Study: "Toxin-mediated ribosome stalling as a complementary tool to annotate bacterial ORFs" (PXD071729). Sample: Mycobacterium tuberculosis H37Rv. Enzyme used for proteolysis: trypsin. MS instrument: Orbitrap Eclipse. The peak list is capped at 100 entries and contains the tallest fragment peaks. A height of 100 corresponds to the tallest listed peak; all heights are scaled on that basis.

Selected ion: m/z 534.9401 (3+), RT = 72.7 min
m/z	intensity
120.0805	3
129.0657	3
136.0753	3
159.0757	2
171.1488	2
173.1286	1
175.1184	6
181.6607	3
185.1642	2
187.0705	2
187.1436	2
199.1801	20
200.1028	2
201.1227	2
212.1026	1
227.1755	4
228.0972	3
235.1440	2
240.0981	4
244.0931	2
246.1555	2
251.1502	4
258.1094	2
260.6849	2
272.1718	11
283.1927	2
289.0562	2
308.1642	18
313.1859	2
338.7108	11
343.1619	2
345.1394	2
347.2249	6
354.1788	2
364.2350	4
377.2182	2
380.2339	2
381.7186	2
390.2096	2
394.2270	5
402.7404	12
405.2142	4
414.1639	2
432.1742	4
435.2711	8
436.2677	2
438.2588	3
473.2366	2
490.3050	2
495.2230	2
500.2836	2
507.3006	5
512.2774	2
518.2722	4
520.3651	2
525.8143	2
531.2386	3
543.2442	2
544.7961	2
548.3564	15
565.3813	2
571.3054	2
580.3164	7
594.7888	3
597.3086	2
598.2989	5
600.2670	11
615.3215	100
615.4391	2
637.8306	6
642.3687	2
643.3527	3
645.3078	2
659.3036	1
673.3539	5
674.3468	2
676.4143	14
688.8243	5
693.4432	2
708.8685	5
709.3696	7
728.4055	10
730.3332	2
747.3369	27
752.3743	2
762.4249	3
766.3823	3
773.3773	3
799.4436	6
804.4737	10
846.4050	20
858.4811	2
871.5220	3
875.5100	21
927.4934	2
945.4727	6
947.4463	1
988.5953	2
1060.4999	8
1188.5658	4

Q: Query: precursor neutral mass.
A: M = (m/z − 1.00728) × 3 = 1601.798 Da.

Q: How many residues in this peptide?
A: Length: 15 residues.

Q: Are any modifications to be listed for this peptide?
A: Yes, it has carbamidomethylation on C12.

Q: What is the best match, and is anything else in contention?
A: LISTGADVVFGC[Carbamidomethyl]HAR, probability 99%

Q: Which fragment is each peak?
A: 120.0805 = immonium F, 175.1184 = y1, 199.1801 = a2, 227.1755 = b2, 244.0931 = int GAD, 246.1555 = y2, 343.1619 = int GADV, 345.1394 = int TGAD, 473.2366 = y8++, 543.2442 = y4, 594.7888 = y11++, 600.2670 = y5, 645.3078 = y12++, 688.8243 = y13++, 747.3369 = y6, 846.4050 = y7, 945.4727 = y8, 1060.4999 = y9, 1188.5658 = y11
Likely interfering peptide: LHLALQQAIPQQSR [z=3] - 251.1502 = b2, 364.2350 = b3, 390.2096 = y3, 435.2711 = b4, 518.2722 = y4, 548.3564 = b5, 615.3215 = y5, 676.4143 = b6, 728.4055 = y6, 799.4436 = y7, 804.4737 = b7, 875.5100 = b8, 988.5953 = b9